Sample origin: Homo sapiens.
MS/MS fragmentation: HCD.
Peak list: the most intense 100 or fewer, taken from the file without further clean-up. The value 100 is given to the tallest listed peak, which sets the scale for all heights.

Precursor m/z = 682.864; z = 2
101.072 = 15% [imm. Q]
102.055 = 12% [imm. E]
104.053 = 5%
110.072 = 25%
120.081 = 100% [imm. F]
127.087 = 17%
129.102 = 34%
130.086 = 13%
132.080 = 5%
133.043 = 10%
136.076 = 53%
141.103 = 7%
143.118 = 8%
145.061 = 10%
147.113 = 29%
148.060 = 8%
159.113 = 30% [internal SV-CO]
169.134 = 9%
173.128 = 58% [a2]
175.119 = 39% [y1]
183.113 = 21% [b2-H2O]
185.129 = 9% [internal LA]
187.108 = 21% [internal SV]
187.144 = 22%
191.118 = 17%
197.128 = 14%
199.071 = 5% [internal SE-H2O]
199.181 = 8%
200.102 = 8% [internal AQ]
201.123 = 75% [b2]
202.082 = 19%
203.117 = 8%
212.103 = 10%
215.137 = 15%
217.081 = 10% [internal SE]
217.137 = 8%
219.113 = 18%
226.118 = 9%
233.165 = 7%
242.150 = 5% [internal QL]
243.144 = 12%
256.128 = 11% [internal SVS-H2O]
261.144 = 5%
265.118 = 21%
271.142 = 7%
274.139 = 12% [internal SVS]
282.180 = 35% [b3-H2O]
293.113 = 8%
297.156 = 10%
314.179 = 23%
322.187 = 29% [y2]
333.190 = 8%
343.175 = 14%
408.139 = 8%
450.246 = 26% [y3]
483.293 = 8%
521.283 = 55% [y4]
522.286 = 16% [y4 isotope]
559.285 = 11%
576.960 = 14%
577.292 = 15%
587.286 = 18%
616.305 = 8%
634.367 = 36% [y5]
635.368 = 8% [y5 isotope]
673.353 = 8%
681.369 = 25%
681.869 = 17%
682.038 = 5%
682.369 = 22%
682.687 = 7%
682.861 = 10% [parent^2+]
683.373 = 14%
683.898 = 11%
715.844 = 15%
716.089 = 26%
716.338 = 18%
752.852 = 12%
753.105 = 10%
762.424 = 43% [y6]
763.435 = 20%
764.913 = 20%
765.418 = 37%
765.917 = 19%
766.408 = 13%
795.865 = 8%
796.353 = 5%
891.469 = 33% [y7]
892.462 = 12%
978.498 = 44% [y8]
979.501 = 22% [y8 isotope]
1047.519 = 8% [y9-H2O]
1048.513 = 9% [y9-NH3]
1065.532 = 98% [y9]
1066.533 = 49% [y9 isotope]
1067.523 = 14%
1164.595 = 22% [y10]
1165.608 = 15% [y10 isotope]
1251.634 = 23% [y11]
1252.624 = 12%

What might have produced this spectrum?
ISVSSEQLAQFR (0.99)